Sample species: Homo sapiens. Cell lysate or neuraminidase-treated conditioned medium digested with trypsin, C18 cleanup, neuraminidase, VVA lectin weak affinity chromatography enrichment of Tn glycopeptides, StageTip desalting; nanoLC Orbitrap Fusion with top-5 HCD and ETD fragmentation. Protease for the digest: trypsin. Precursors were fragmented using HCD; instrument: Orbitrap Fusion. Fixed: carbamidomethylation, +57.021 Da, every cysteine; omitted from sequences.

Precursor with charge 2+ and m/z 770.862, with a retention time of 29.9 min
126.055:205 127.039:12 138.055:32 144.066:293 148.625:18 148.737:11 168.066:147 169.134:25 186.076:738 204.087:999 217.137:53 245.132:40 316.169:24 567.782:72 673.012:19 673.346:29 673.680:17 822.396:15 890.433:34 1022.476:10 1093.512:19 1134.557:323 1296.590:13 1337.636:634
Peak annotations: none
Candidates, best first: no reliable match
Measured neutral mass: 1539.709 Da